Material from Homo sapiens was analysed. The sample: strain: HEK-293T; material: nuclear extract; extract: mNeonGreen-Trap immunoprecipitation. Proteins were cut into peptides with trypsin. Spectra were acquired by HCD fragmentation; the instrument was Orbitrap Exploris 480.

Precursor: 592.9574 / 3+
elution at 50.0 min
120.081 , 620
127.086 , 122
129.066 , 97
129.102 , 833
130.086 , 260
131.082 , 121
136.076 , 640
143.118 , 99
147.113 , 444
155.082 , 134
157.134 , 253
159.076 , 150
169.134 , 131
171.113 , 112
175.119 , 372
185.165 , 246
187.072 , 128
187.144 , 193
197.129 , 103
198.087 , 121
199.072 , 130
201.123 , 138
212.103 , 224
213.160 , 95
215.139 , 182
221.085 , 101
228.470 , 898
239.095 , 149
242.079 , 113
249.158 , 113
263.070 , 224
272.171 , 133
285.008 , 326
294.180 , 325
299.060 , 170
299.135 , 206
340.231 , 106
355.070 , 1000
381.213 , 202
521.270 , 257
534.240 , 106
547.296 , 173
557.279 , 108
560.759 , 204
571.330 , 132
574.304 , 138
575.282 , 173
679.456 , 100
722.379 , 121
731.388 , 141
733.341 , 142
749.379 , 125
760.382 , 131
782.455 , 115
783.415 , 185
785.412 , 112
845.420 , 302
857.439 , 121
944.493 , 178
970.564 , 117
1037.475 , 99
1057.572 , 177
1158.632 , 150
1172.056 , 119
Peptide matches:
1. M[+15.9949]DAGEVTLVNHNSVFK	very high
Elemental formula: C76H121N21O26S; Precursor mass error: -0.5 ppm; Share of listed intensity explained: 31%; Backbone bonds with an ion: 10 of 15; Source protein: Sentrin-specific protease 1 (SENP1, Q9P0U3); Measured neutral mass: 1775.850 Da; Order not fixed by the main ion series: M1-D2, G4-V6, H11-S13
Identified fragments:
imm. F: 120.081
y(1)-H2O: 129.102
y(1)-NH3: 130.086
y(1): 147.113
y(3)(2+): 197.129
b(2)-CH4SO: 199.072
b(2): 263.070
y(2): 294.180
y(13)(2+): 722.379
y(6): 731.388
b(14)-H2O(2+): 733.341
y(14)-NH3(2+): 749.379
y(7): 845.420
y(8): 944.493
y(9): 1057.572
y(10): 1158.632